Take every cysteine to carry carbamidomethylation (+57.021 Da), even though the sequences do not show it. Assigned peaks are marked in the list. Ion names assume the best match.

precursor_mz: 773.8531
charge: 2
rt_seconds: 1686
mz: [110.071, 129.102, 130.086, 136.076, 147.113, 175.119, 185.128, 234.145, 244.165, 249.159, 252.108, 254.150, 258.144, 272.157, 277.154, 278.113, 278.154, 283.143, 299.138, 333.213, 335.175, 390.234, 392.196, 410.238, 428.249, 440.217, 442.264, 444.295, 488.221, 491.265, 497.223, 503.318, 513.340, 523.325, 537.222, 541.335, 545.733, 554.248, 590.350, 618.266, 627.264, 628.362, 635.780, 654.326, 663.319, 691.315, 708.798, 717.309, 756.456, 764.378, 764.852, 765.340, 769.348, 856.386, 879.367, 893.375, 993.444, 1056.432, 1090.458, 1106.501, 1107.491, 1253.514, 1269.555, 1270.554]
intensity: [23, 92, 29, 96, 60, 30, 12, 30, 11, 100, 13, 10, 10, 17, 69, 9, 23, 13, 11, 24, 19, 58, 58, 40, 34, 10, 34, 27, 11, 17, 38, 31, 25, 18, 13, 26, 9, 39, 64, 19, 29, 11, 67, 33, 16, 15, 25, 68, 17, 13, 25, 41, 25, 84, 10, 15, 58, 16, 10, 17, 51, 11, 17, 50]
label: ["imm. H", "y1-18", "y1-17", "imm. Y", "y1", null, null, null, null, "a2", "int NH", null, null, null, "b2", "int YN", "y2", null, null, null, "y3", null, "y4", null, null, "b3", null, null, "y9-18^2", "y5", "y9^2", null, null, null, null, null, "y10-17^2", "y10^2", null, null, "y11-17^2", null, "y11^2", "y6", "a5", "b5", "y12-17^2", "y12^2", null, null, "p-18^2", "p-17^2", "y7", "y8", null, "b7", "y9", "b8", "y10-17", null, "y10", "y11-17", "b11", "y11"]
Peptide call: IYYNHSDYVGGMK (0.99)
Modified residues: none | Elemental formula: C70H99N17O21S | Error: -0.4 ppm | Bond coverage: 12 of 12 | Order not shown by the fragments: none

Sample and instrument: The peptides come from proteins digested with trypsin.